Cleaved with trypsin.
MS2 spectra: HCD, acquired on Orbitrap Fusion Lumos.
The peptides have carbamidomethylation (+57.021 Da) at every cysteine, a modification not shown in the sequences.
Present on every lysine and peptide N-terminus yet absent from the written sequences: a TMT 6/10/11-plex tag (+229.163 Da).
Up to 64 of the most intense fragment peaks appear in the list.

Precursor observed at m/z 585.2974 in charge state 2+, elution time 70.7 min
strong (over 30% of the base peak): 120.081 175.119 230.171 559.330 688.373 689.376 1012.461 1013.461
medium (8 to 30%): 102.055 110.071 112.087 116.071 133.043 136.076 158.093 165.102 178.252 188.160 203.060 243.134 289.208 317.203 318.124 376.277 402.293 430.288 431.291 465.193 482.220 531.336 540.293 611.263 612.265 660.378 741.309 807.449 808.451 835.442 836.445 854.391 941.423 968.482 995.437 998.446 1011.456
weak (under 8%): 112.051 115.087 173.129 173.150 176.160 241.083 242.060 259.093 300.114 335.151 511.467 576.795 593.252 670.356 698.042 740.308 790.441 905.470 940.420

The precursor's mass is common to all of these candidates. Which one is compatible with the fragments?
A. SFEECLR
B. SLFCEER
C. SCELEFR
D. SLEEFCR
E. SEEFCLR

D.

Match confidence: 0.99
Peak annotations:
175.12  y1
335.15  y2
482.22  y3
611.26  y4
740.31  y5
317.20  b1
430.29  b2
559.33  b3
688.37  b4
835.44  b5
158.09  y1-NH3
318.12  y2-NH3
465.19  y3-NH3
593.25  y4-H2O
670.36  b4-H2O
289.21  a1
402.29  a2
531.34  a3
660.38  a4
807.45  a5
102.06  imm. E
112.09  imm. R-NH3
120.08  imm. F
133.04  imm. C(cam)
230.17  cleaved tag